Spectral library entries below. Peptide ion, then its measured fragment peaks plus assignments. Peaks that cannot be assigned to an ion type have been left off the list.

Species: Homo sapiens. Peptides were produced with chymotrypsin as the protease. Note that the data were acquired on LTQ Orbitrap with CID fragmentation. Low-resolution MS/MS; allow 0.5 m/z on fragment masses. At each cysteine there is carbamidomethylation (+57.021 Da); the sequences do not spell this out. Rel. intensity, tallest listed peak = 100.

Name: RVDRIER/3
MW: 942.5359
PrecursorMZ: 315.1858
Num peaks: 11
175.1 35 y1
255.4 12 b4-H2O++
264.3 20 b4++
287.3 100 y4++
354.2 10 b3-NH3
371.2 43 b3
372.2 8 b3 iso1
385.5 25 b6++ or y6-H2O++
394.4 47 y6++
417.3 19 y3
418.3 4 y3 iso1
Reliability: 0.99

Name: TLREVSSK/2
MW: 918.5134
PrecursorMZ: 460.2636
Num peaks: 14
147.1 30 y1
187.2 32 a2
215.1 59 b2
234.2 29 y2
303.2 30 y3-H2O
321.2 45 y3
371.3 50 b3
500.3 100 b4
571.4 36 a5
599.3 70 b5
668.3 80 b6-H2O
686.5 74 b6
755.5 55 b7-H2O
773.4 94 b7
Reliability: 0.99

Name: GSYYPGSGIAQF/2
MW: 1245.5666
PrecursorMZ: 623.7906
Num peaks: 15
290.2 5 b3-H2O
308.1 5 b3
443.2 18 a4
453.2 3 b4-H2O
471.1 23 b4
535.3 2 y5
568.3 2 b5
712.3 3 b7
758.4 2 y8-H2O
776.3 100 y8
777.5 1 y8 iso1
882.5 3 b9
939.5 3 y9
953.5 2 b10
1081.6 2 b11
Reliability: 0.99

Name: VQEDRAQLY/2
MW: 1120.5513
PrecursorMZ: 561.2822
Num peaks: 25
182.1 14 y1
211.1 9 b2-NH3
228.2 15 b2
295.2 21 y2
357.2 6 b3
414.4 17 b7++
470.9 100 b8++
494.4 7 y4
502.7 14 y8-H2O++
600.4 8 a5
628.3 13 b5
650.4 7 y5
699.4 19 b6
700.5 5 b6 iso1
765.4 19 y6
766.4 6 y6 iso1
827.5 89 b7
828.5 33 b7 iso1
877.3 17 y7-NH3
878.4 6 y7-NH3 iso1
894.4 82 y7
895.5 40 y7 iso1
923.4 4 b8-NH3
940.4 34 b8
941.6 17 b8 iso1
Reliability: 0.99

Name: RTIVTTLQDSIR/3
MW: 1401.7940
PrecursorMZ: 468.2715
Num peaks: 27
175.2 3 y1
288.3 3 y2
309.7 8 y5++
327.7 14 b6-H2O++
371.3 8 b3
375.3 25 y3
376.4 3 y3 iso1
384.4 42 b7-H2O++
393.1 25 b7++
416.8 6 y7++
470.3 7 b4
490.3 56 y4
491.3 8 y4 iso1
514.9 5 b9++
553.4 4 b5-H2O
558.6 8 b10++
571.4 12 b5
600.3 7 y5-H2O
601.4 9 y5-NH3
618.4 100 y5
619.4 18 y5 iso1
654.4 27 b6-H2O
655.6 5 b6-H2O iso1
672.4 33 b6
673.5 5 b6 iso1
731.5 7 y6
785.7 9 b7
Reliability: 0.99

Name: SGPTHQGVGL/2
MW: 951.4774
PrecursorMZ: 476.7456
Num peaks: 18
189.2 35 y2
325.2 5 b4-H2O
395.7 11 y8-H2O++
404.8 82 y8++
411.3 9 b9++
608.3 12 b6
610.3 7 y6
665.4 10 b7
666.4 4 b7 iso1
746.4 12 b8-H2O
747.5 12 b8-NH3
764.4 100 b8
765.4 37 b8 iso1
803.4 4 b9-H2O
804.4 8 b9-NH3
808.5 5 y8
821.4 11 b9
822.5 5 b9 iso1
Reliability: 0.99